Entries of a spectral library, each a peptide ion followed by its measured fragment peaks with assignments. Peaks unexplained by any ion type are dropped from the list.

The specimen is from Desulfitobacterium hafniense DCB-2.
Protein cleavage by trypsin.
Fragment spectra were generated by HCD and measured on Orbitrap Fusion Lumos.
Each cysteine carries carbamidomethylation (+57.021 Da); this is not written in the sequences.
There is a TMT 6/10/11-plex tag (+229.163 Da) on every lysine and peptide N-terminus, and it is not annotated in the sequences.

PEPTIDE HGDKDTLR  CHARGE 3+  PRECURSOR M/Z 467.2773
110.072 43 Imm-H
112.088 8 Imm-R-NH3
158.093 19 y1-NH3
175.120 100 y1
184.120 8 b1++
230.172 92 cleaved tag
270.144 10 b3++
271.178 7 y2-NH3
288.205 10 y2
339.236 13 a1
367.232 21 b1
389.253 95 y3
431.274 38 y5++
473.295 10 DK internal
504.281 7 y4
506.288 77 b5++
517.298 25 y7++
539.281 34 b3
547.806 12 b6-H2O++
556.812 28 b6++
645.344 16 GDKD internal
1033.588 11 y7
Confidence: very strong

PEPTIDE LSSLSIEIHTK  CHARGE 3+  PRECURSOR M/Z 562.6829
102.056 6 Imm-E
110.072 39 Imm-H
173.130 4 SL-CO internal
201.125 3 SL internal
215.141 2 IE-CO internal
223.157 3 IH-CO internal
230.172 24 cleaved tag
239.116 6 HT internal
243.136 3 IE internal
251.152 7 IH internal
298.692 29 y3-H2O++
307.697 25 y3++
315.262 4 a1
330.169 2 SIE internal
343.257 10 b1
355.235 5 y4-H2O++
364.240 3 y4++
376.279 36 y1
380.196 2 EIH internal
419.757 2 y5-H2O++
430.290 8 b2
459.317 6 y2-H2O
477.328 100 y2
489.328 4 a3
499.312 5 b3-H2O
517.323 25 b3
556.680 2 prec-H2O+++
596.377 14 y3-H2O
602.413 8 a4
612.397 4 b4-H2O
614.388 52 y3
630.408 34 b4
689.445 7 a5
699.430 35 b5-H2O
709.462 2 y4-H2O
717.441 83 b5
727.473 13 y4
802.531 7 a6
812.515 14 b6-H2O
830.526 26 b6
838.505 5 y5-H2O
856.516 9 y5
931.574 9 a7
941.559 2 b7-H2O
959.569 75 b7
1044.660 2 a8
1056.634 2 y7
1072.654 12 b8
Confidence: very strong

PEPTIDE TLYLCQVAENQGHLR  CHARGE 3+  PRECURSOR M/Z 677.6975
101.071 8 Imm-Q
110.072 14 Imm-H
133.044 30 Imm-C(cam)
136.076 27 Imm-Y
175.120 19 y1
195.089 5 GH internal
230.171 15 cleaved tag
243.110 4 NQ internal
251.151 3 HL internal
288.204 9 y2
289.098 11 CQ internal
331.220 15 b1
408.237 6 y3-NH3
416.309 8 a2
426.295 3 b2-H2O
444.305 50 b2
465.259 4 y4-NH3
482.286 15 y4
579.373 14 a3
607.369 100 b3
610.345 8 y5
692.457 6 a4
707.363 5 y6-NH3
720.453 67 b4
724.388 21 y6
835.424 5 y7-H2O
836.406 3 y7-NH3
852.489 9 a5
853.431 21 y7
880.485 19 b5
907.443 8 y8-NH3
924.469 59 y8
980.550 4 a6
981.553 4 a6 M+1
1006.511 5 y9-NH3
1008.544 13 b6
1023.538 20 y9
1134.573 7 y10-NH3
1151.597 7 y10
Confidence: very strong

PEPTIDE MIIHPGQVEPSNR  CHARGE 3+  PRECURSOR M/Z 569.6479
101.071 7 Imm-Q
110.072 63 Imm-H
155.082 10 PG internal
158.093 6 y1-NH3
175.120 21 y1
186.088 7 GQ internal
229.119 11 VE internal
230.171 27 cleaved tag
235.120 4 HP internal
272.137 8 y2-NH3
283.142 39 PGQ internal
299.137 4 PSN internal
333.218 9 a1
361.213 46 b1
362.724 13 b4++
382.210 5 PGQV internal
439.762 5 b6++
446.302 18 a2
455.237 5 y4-H2O
456.222 16 y4-NH3
473.249 69 y4
474.297 100 b2
492.251 5 y9++
503.790 5 b7++
559.387 13 a3
584.281 7 y5-H2O
587.382 100 b3
602.292 24 y5
696.446 18 a4
701.361 29 y6
724.441 29 b4
811.408 4 y7-H2O
812.396 6 y7-NH3
829.419 12 y7
869.417 8 y8-NH3
886.441 45 y8
966.469 5 y9-NH3
983.494 44 y9
Confidence: very strong

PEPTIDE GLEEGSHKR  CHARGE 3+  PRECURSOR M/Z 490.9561
102.056 9 Imm-E
110.072 48 Imm-H
112.088 8 Imm-R-NH3
158.093 18 y1-NH3
175.120 100 y1
230.172 94 cleaved tag
266.694 8 y2++
287.193 18 b1
326.710 10 y3-NH3++
372.283 14 a2
400.279 20 b2
407.251 59 y5++
471.773 30 y6++
484.952 14 prec-H2O+++
485.282 32 prec-NH3+++
485.615 39 prec-NH3+++ M+1
501.327 16 a3
515.354 17 y2-NH3
529.322 61 b3
715.386 27 b5
774.424 25 a6
784.408 18 b6-H2O
802.419 37 b6
939.478 11 b7
Confidence: very strong